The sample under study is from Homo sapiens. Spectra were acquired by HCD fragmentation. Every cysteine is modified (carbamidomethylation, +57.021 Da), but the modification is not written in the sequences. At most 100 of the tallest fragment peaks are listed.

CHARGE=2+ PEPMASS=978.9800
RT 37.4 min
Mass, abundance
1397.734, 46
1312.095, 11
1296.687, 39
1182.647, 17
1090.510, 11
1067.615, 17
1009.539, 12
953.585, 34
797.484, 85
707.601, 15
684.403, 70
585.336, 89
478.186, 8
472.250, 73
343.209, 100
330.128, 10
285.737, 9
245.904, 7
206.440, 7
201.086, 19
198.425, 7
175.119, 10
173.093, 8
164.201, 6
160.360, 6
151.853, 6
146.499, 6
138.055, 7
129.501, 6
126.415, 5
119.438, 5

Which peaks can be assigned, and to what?
a2 = 173.093, y1 = 175.119, b2 = 201.086, b3 = 330.128, y3 = 343.209, y4 = 472.250, y5 = 585.336, y6 = 684.403, y7 = 797.484, y9 = 953.585, y10 = 1067.615, y11 = 1182.647, y12 = 1296.687, y13 = 1397.734

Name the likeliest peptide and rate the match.
1. AEEETTNDNGVLVLEPAR (99%)

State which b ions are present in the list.
b2 and b3.